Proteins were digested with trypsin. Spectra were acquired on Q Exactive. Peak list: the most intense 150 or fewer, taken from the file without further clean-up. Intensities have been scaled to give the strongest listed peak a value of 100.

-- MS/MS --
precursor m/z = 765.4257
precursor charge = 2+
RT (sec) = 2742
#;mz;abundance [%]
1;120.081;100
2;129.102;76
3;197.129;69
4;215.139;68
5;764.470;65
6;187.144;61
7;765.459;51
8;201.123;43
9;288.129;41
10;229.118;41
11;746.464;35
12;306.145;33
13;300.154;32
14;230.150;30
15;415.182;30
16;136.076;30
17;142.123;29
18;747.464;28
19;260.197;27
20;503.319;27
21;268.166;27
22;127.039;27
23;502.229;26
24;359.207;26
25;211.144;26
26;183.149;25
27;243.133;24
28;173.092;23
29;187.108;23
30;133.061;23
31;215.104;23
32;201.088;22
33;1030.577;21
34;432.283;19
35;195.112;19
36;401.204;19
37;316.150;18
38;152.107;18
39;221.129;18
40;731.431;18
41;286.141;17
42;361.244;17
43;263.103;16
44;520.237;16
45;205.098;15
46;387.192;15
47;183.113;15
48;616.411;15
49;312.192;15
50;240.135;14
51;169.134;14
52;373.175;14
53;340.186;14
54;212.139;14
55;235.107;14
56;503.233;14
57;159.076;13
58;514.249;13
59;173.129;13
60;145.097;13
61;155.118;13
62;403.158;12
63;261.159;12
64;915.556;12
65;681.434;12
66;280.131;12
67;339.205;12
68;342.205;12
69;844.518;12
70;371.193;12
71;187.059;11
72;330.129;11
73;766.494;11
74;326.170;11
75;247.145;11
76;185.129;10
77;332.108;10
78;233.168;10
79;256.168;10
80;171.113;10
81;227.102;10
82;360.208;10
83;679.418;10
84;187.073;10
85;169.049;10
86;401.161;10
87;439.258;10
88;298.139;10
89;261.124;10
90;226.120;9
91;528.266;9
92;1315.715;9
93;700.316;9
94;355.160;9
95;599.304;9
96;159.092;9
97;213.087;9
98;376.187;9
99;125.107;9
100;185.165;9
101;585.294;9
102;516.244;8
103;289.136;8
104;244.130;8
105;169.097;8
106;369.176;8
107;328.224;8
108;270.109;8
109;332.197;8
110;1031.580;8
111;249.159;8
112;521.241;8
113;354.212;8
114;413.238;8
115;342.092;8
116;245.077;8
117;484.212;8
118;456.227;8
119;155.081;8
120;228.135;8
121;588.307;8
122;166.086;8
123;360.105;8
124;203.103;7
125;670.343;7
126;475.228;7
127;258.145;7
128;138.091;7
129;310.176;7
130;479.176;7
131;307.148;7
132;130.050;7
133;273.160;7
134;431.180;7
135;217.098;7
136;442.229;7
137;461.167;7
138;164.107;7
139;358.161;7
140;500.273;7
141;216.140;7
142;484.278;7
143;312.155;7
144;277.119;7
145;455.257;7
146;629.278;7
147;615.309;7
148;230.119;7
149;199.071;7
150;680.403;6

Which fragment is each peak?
[(260.20, "y2"), (361.24, "y3"), (432.28, "y4"), (503.32, "y5"), (616.41, "y6"), (731.43, "y7"), (844.52, "y8"), (915.56, "y9"), (1030.58, "y10"), (1315.72, "y13"), (215.14, "b2"), (401.20, "b4"), (500.27, "b5"), (615.31, "b6"), (197.13, "b2-H2O"), (268.17, "b3-H2O"), (187.14, "a2"), (226.12, "internal AAT-H2O"), (244.13, "internal AAT"), (256.17, "internal IAA"), (286.14, "internal ADV"), (300.15, "internal DAL"), (330.13, "internal DVD"), (342.21, "internal LDI"), (371.19, "internal DIAA"), (413.24, "internal ALDI"), (415.18, "internal DALD"), (216.14, "b2 13C"), (1031.58, "y10 13C")]

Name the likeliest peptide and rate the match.
LTADVDALDIAATKL (confidence 99%)

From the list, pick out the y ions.
y2, y3, y4, y5, y6, y7, y8, y9, y10 and y13.

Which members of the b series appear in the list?
b2, b4, b5 and b6.

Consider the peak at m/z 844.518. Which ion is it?
Peak m/z 844.518 -> y8: the last 8 residues (LDIAATKL), charge 1+.

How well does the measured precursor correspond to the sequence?
We calculate m/z 765.4247, so the error is +1.3 ppm.